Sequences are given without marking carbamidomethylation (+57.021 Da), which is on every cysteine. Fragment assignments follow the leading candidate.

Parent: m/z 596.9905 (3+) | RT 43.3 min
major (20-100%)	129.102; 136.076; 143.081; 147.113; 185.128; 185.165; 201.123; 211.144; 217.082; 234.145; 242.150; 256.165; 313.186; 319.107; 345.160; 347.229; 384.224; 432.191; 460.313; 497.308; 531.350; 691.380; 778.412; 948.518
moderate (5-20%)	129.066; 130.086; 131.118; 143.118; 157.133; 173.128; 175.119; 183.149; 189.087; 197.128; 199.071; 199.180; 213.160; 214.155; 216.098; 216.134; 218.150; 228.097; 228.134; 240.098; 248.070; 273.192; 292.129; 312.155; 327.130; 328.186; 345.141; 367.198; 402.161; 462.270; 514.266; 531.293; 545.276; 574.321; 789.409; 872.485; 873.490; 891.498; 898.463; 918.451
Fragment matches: y1-H2O at 129.102, y1-NH3 at 130.086, b2 at 143.081, y1 at 147.113, y2-H2O at 216.134, y2 at 234.145, b3 at 256.165, internal ALQ at 313.186, internal SCA at 319.107, internal SEQ-H2O at 327.130, internal SEQ at 345.141, internal CAL at 345.160, y3 at 347.229, b4-NH3 at 367.198, b4 at 384.224, internal SEQG at 402.161, internal LSCA at 432.191, y4 at 460.313, b5 at 497.308, y5 at 531.350, y6 at 691.380, y7 at 778.412, y8-H2O at 873.490, y8 at 891.498, b9 at 898.463, y9 at 948.518
Hits:
1) AALQISEQGLSCALLSK [0.99]
Modified residues: only the fixed ones
Elemental formula: C76H133N21O26S
Error: +2.5 ppm
Explained intensity: 53%
Bond coverage: 13 of 16
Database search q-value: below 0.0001
Protein match: Succinate dehydrogenase flavoprotein subunit (sdhA, B6EHV2)
Protein positions: 23-39
Organism: Aliivibrio salmonicida
Precursor neutral mass: 1787.950 Da

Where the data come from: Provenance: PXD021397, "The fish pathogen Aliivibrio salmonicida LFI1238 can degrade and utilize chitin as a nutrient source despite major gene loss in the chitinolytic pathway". The material is from Aliivibrio salmonicida LFI1238. Sample conditions: strain: LFI1238; medium: minimal medium with 1% beta-chitin as sole carbon source; time: mid-exponential phase. Digestion enzyme: trypsin. Fragmentation: HCD; instrument: Q Exactive.